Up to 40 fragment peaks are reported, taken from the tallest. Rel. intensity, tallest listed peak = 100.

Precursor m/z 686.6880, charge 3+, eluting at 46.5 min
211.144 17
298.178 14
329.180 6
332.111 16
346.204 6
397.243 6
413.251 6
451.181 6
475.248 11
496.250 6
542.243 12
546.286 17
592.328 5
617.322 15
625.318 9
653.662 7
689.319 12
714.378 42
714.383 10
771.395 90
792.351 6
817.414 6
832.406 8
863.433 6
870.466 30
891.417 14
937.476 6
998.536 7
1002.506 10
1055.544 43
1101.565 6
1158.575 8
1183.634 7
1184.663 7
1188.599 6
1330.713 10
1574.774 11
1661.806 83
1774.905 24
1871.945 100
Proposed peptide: VSPLSEDFKGQVGPAAEQAK - 0.99
Modifications: none
Intensity explained: 79%
Bonds covered: 16 of 19
Ion assignments:
211.144 17 internal PL
298.178 14 unassigned
329.180 6 y3-NH3
332.111 16 unassigned
346.204 6 y3
397.243 6 b4
413.251 6 internal KGQV
451.181 6 unassigned
475.248 11 y4
496.250 6 unassigned
542.243 12 internal PLSED
546.286 17 y5
592.328 5 y12++
617.322 15 y6
625.318 9 unassigned
653.662 7 y19+++
689.319 12 unassigned
714.378 42 y7
714.383 10 unassigned
771.395 90 y8
792.351 6 unassigned
817.414 6 unassigned
832.406 8 unassigned
863.433 6 unassigned
870.466 30 y9
891.417 14 unassigned
937.476 6 unassigned
998.536 7 y10
1002.506 10 unassigned
1055.544 43 y11
1101.565 6 unassigned
1158.575 8 unassigned
1183.634 7 y12
1184.663 7 unassigned
1188.599 6 b11
1330.713 10 y13
1574.774 11 y15
1661.806 83 y16
1774.905 24 y17
1871.945 100 y18

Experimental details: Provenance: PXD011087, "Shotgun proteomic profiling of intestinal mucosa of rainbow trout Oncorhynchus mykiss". In terms of species, the sample is from Oncorhynchus mykiss. Rainbow trout were bath-exposed to Yersinia ruckeri biotype 1 (CSF007-82) or biotype 2 (A7959-11), or mock-exposed to sterile broth, and the posterior intestinal mucosa was sampled to profile proteome changes. Pools of three fish form three biological replicates per group; these runs are the information-dependent acquisition runs at 3 days post exposure. Experimental condition: material: posterior intestinal mucosa; treatment: mock exposure (sterile tryptic soya broth); time: 3 days post exposure; extract: FASP tryptic digest. The peptides result from digestion with trypsin. The mass spectrometer was TripleTOF 5600.